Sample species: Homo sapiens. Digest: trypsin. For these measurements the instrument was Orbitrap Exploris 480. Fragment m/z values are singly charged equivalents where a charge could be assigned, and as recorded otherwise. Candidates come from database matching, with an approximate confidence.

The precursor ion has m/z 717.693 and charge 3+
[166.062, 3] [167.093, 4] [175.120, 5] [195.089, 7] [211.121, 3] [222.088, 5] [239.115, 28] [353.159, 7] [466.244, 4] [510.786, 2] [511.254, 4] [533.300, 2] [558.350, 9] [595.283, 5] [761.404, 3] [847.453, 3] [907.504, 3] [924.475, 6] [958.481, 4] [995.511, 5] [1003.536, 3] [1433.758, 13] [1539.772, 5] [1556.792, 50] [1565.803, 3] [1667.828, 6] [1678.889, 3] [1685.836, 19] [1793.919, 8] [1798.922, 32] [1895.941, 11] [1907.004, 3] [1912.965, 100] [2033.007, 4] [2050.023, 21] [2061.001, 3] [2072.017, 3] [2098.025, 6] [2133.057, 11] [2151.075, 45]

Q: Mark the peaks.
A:
y1+ 175.120
a2+ 211.121
b2+ 239.115
b3+ 353.159
b4+ 466.244
y8++ 510.786
y4+ 558.350
b5+ 595.283
y8-NH3+ 1003.536
y12-NH3+ 1539.772
y12+ 1556.792
y13-H2O+ 1667.828
y13+ 1685.836
y14+ 1798.922
y15-NH3+ 1895.941
y15+ 1912.965
y16-NH3+ 2033.007
y16+ 2050.023
p+ 2151.075

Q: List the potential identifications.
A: THNLEPYFESFIN(deam)NLRR
Assignment confidence: very likely, 95%

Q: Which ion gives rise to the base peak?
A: That peak, m/z 1912.965, is y15+: the last 15 residues (NLEPYFESFINNLRR), charge 1+.

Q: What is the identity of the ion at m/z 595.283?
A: The ion at m/z 595.283 is b5+, corresponding to the first 5 residues (THNLE), charge 1+.

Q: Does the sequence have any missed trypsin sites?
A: After R16; 1 in total.

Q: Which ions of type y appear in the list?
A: y1, y4, y8, y12, y13, y14, y15 and y16.